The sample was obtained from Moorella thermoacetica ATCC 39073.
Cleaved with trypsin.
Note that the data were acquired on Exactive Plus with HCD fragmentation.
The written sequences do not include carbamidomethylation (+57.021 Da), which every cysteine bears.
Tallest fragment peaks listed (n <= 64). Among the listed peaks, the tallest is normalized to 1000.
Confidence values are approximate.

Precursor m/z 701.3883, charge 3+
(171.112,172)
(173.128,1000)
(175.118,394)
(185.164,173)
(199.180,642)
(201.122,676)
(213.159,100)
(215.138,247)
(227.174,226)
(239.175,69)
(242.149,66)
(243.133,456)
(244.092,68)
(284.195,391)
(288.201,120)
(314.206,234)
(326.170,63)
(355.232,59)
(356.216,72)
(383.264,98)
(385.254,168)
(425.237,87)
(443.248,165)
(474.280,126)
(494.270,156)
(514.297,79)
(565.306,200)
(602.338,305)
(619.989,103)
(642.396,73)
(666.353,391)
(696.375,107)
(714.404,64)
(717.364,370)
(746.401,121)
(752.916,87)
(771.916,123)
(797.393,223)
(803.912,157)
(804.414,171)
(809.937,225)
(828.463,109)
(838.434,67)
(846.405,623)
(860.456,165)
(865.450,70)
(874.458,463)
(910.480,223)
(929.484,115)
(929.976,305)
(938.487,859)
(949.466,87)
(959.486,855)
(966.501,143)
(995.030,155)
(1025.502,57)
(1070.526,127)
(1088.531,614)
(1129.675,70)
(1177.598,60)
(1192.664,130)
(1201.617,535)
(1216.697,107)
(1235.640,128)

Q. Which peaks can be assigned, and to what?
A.
mz,ion
175.118,y1 +R
494.270,y4 +TAF
565.306,y5 +A
666.353,y6 +T
797.393,y7 +M
910.480,y8 +I
1025.502,y9 +D
1235.640,y11 +PL
696.375,y12²⁺ +R
752.916,y13²⁺ +I
809.937,y14²⁺ +N
874.458,y15²⁺ +E
938.487,y16²⁺ +Q
995.030,y17²⁺ +L
227.174,b2 +LL
355.232,b3 +Q
1192.664,b10
865.450,y15-H2O²⁺
929.484,y16-H2O²⁺
929.976,y16-NH3²⁺
199.180,a2
326.170,internal PLD

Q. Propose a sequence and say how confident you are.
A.
  LLQENIRPLDIMTATAFR (0.99)

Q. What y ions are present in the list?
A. y1, y4, y5, y6, y7, y8, y9, y11, y12, y13, y14, y15, y16 and y17.

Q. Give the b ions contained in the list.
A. b2, b3 and b10.